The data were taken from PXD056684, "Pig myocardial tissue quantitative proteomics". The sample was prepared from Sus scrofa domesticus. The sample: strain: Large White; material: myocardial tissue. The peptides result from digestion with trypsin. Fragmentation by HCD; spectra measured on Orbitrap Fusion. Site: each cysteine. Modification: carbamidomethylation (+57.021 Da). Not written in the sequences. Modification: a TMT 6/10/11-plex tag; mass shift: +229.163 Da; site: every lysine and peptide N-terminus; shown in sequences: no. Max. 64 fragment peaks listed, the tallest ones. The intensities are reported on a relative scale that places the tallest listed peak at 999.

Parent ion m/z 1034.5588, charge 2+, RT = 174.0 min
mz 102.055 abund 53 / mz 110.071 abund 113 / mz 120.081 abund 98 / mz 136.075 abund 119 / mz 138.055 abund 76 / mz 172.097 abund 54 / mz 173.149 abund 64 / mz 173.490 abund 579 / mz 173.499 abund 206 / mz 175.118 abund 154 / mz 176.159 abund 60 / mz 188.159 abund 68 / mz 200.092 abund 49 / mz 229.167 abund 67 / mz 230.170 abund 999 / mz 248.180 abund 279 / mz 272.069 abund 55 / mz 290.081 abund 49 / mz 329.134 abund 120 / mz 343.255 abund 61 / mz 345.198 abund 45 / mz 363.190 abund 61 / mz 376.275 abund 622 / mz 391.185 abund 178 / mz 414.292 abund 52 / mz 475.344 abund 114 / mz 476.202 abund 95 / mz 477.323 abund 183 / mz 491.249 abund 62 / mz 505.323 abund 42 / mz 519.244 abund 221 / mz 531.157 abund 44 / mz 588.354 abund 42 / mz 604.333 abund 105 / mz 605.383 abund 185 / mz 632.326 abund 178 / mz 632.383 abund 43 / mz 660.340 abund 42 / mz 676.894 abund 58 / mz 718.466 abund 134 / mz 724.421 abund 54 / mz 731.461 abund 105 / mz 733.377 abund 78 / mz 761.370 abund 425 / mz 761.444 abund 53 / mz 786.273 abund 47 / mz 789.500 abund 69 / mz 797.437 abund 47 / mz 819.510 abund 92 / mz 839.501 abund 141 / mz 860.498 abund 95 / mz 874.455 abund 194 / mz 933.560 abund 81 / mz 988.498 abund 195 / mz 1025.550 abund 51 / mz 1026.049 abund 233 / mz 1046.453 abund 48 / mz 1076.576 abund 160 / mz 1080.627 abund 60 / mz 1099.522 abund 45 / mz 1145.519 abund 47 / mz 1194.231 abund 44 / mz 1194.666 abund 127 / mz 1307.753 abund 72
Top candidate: CQ[+0.9840]LEINFNTLQTK
Match confidence: 99%
Modifications: deamidation on Q2
Precursor error: -2.2 ppm
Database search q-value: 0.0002
Protein match: Actinin, alpha 4 (ACTN4, A0A0B8S0C5)
Location: 351-363
Protein's organism: Sus scrofa
Precursor neutral mass: 2067.103 Da
Residues whose order the peaks leave open: C1-Q2
What each peak is:
mz 102.055 abund 53 imm(E) / mz 110.071 abund 113 none / mz 120.081 abund 98 imm(F) / mz 136.075 abund 119 none / mz 138.055 abund 76 none / mz 172.097 abund 54 none / mz 173.149 abund 64 none / mz 173.490 abund 579 none / mz 173.499 abund 206 none / mz 175.118 abund 154 none / mz 176.159 abund 60 none / mz 188.159 abund 68 none / mz 200.092 abund 49 none / mz 229.167 abund 67 none / mz 230.170 abund 999 tag ion / mz 248.180 abund 279 none / mz 272.069 abund 55 none / mz 290.081 abund 49 none / mz 329.134 abund 120 none / mz 343.255 abund 61 none / mz 345.198 abund 45 none / mz 363.190 abund 61 none / mz 376.275 abund 622 y1 / mz 391.185 abund 178 none / mz 414.292 abund 52 none / mz 475.344 abund 114 none / mz 476.202 abund 95 none / mz 477.323 abund 183 y2 / mz 491.249 abund 62 a2 / mz 505.323 abund 42 none / mz 519.244 abund 221 b2 / mz 531.157 abund 44 none / mz 588.354 abund 42 y3-NH3 / mz 604.333 abund 105 a3 / mz 605.383 abund 185 y3 / mz 632.326 abund 178 b3 / mz 632.383 abund 43 none / mz 660.340 abund 42 none / mz 676.894 abund 58 none / mz 718.466 abund 134 y4 / mz 724.421 abund 54 none / mz 731.461 abund 105 none / mz 733.377 abund 78 a4 / mz 761.370 abund 425 b4 / mz 761.444 abund 53 none / mz 786.273 abund 47 none / mz 789.500 abund 69 none / mz 797.437 abund 47 none / mz 819.510 abund 92 y5 / mz 839.501 abund 141 none / mz 860.498 abund 95 none / mz 874.455 abund 194 b5 / mz 933.560 abund 81 y6 / mz 988.498 abund 195 b6 / mz 1025.550 abund 51 prec-H2O^2 / mz 1026.049 abund 233 prec-NH3^2 / mz 1046.453 abund 48 none / mz 1076.576 abund 160 none / mz 1080.627 abund 60 y7 / mz 1099.522 abund 45 none / mz 1145.519 abund 47 none / mz 1194.231 abund 44 none / mz 1194.666 abund 127 y8 / mz 1307.753 abund 72 y9